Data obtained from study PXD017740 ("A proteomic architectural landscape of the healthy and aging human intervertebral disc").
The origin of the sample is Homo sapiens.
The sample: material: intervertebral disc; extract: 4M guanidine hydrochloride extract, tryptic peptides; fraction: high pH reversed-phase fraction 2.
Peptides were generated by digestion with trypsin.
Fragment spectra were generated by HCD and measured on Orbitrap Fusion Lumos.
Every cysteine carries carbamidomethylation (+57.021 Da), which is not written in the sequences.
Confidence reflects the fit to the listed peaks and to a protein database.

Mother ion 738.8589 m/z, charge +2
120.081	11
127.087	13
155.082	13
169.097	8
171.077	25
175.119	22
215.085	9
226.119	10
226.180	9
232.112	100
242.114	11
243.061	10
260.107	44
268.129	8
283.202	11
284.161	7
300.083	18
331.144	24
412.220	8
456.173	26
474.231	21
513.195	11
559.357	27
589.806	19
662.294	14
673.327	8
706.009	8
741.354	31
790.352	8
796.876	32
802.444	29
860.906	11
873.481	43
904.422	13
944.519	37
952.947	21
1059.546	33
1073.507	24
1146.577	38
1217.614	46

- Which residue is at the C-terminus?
  Arginine, i.e. R.

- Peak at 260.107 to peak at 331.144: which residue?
  Measured gap 71.037 versus residue mass 71.037: a match to alanine (A).

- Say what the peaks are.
  175.119: y1
232.112: a2
260.107: b2
331.144: b3
559.357: y5
802.444: y8
873.481: y9
944.519: y10
1059.546: y11
1146.577: y12
1217.614: y13

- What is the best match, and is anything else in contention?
  - CVASN(deam)AAGADSLAIR: 0.99